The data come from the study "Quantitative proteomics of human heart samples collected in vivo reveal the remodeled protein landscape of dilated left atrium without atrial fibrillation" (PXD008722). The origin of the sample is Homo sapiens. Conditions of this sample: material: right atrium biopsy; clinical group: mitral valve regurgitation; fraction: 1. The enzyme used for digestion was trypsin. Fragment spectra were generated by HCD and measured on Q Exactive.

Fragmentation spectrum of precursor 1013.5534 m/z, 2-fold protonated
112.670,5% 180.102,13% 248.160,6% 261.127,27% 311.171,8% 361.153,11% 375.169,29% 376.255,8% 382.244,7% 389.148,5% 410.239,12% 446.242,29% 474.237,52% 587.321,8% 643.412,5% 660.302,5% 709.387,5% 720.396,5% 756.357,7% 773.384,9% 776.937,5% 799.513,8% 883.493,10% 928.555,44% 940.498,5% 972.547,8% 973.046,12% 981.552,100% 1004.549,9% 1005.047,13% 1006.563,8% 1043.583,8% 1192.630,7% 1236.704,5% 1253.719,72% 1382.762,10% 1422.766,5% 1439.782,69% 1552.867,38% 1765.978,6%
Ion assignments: {"y2 +TK": 248.160, "y3 +K": 376.255, "y6 +GPI": 643.412, "y7 +R": 799.513, "y8 +E": 928.555, "y9 +D": 1043.583, "y11 +PI": 1253.719, "y12 +E": 1382.762, "y13 +G": 1439.782, "y13++": 720.396, "y14 +I": 1552.867, "y14++": 776.937, "y16 +NV": 1765.978, "y16++": 883.493, "b2 +IM(ox)": 261.127, "b3 +N": 375.169, "b4 +V": 474.237, "b5 +I": 587.321, "b7 +GE": 773.384, "b17++": 940.498, "y11-NH3": 1236.704, "y13-NH3": 1422.766, "b3-CH4SO": 311.171, "b4-CH4SO": 410.239, "b7-CH4SO": 709.387, "b7-NH3": 756.357, "a4": 446.242, "precursor-CH4SO++": 981.552, "precursor-H2O++": 1004.549, "precursor-NH3++": 1005.047, "internal M(ox)NV": 361.153}
Ranked matches:
1. IM(ox)NVIGEPIDERGPIKTK: confident
Theoretical neutral mass: 2025.0929 Da
Mass error: -0.3 ppm
Explained intensity: 90%
Organism: Homo sapiens
Measured neutral mass: 2025.092 Da